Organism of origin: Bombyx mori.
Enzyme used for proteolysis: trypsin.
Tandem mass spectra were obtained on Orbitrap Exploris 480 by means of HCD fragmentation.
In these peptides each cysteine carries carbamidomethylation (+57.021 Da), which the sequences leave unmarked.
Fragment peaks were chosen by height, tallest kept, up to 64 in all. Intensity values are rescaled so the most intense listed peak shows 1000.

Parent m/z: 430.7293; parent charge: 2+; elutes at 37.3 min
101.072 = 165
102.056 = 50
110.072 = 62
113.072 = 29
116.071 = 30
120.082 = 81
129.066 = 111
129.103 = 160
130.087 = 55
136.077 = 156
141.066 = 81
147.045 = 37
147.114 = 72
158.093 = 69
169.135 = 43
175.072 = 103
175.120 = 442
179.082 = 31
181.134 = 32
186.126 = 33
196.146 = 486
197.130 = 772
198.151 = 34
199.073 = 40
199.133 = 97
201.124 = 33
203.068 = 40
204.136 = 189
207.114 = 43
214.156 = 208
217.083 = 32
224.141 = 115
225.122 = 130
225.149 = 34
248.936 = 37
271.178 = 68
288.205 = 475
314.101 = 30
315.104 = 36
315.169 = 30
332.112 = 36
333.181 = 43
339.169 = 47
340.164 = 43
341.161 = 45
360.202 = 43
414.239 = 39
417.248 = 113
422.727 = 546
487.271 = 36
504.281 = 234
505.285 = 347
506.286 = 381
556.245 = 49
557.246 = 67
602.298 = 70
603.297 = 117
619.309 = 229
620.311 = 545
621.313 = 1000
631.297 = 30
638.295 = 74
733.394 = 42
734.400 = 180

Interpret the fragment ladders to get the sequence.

Precursor m/z 430.7293 at 2+ works out to 859.444 Da neutral mass.

Starting from water plus a proton (19.018), the y series reads from the C-terminus:
y1 175.120: +156.102 = R
y2 288.205: +113.085 = L/I
y3 417.248: +129.043 = E
y4 504.281: +87.033 = S
y5 619.309: +115.028 = D
Gap between the last y ion and the whole peptide (MH+): 241.14 = a gap that may be L/I + Q (this step gives no order)

Partial sequence: (241.14 Da)DSELR. L stands for leucine or isoleucine, which have the same mass.

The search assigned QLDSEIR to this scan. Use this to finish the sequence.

QL weighs 241.143, for the gap of 241.14.
The whole peptide comes to 859.440 Da, against 859.444 measured.

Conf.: 99%
Peak annotations: a1 101.072 | immonium E 102.056 | y1-NH3 158.093 | y1 175.120 | a2 214.156 | b2-H2O 224.141 | b2-NH3 225.122 | y2-NH3 271.178 | y2 288.205 | int. DSE-H2O 314.101 | int. DSE 332.112 | b3-H2O 339.169 | y3 417.248 | y4 504.281 | y5 619.309